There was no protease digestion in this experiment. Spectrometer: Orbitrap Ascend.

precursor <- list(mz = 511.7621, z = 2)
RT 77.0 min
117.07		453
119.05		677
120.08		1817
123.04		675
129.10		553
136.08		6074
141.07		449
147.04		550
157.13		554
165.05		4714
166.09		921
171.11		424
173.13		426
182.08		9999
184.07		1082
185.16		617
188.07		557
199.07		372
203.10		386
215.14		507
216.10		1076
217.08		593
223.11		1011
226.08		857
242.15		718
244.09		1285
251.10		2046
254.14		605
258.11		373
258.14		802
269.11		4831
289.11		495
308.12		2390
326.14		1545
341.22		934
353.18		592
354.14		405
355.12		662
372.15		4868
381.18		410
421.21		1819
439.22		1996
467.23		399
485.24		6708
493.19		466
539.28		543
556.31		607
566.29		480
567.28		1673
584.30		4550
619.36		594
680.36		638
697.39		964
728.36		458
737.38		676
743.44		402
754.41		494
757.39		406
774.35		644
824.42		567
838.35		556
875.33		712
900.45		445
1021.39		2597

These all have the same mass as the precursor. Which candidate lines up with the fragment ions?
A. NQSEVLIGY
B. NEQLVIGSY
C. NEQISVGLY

B = NEQLVIGSY. Matching the b and y ions to the spectrum gives 1 for A, 10 for B and 5 for C.

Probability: 99%
Annotated peaks: immonium Y = 136.08; internal IG = 171.11; y1 = 182.08; a2 = 216.10; b2-H2O = 226.08; internal QL = 242.15; b2 = 244.09; y2-H2O = 251.10; internal EQ = 258.11; internal IGS = 258.14; y2 = 269.11; y3-H2O = 308.12; y3 = 326.14; internal QLV = 341.22; b3-H2O = 354.14; b3-NH3 = 355.12; b3 = 372.15; y4-H2O = 421.21; y4 = 439.22; b4-H2O = 467.23; b4 = 485.24; a5 = 556.31; b5-H2O = 566.29; b5-NH3 = 567.28; b5 = 584.30; b6-NH3 = 680.36; b6 = 697.39; b7-NH3 = 737.38; b7 = 754.41; b8-NH3 = 824.42